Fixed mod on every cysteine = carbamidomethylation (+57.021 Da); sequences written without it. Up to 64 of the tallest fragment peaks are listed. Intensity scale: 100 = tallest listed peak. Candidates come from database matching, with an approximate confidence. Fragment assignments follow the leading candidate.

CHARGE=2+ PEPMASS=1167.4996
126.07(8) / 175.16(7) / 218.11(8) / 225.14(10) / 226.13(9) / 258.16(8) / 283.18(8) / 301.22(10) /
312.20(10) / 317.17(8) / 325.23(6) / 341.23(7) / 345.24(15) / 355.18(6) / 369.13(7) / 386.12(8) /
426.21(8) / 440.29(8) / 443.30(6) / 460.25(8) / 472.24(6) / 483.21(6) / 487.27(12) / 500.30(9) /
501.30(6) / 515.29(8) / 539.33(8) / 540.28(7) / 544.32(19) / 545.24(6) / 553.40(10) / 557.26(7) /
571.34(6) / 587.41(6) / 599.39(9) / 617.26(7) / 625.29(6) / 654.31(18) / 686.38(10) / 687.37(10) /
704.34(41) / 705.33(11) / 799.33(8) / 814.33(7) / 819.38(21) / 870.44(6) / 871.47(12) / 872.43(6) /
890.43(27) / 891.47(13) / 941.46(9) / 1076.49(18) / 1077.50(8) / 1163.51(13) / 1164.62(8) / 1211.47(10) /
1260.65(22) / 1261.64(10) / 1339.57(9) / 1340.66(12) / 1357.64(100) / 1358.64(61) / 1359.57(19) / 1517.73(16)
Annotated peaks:
487.27	y4
544.32	y5
819.38	y7
890.43	y8
1076.49	y9
1163.51	y10
1260.65	y11
1357.64	y12
1517.73	y13
301.22	b4
617.26	b7
258.16	y2-H2O
1339.57	y12-H2O
1340.66	y12-NH3
283.18	b4-H2O
341.23	b5-NH3
500.30	b6-H2O
599.39	b7-H2O
799.33	b9-H2O
686.38	b8-H2O or y6-H2O
704.34	y6 or b8
545.24	y5 13C
891.47	y8 13C
1077.50	y9 13C
1164.62	y10 13C
1261.64	y11 13C
1358.64	y12 13C
Candidates:
* GGSVGCVSLCPPSWADCGPNEK | 99%
Modified residues: only the fixed ones
Molecular formula: C96H148N28O34S3
Theoretical neutral mass: 2332.9875 Da
Precursor error: -1.2 ppm
From protein: Uncharacterized protein (A0A913XKG7)
Organism: Exaiptasia diaphana
Observed mass: 2332.985 Da
Order not fixed by the main ion series: G1-V4, G5-V7, S8-L9, D16-C17, P19-K22

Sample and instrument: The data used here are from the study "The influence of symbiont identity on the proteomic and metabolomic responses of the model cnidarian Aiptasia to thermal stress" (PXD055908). Origin (species): Exaiptasia diaphana. Experimental condition: material: host tissue fraction (symbionts removed). enzyme=trypsin. Instrument and fragmentation method: Orbitrap Fusion Lumos, HCD. Fragment masses are of low resolution, good to about 0.5 m/z.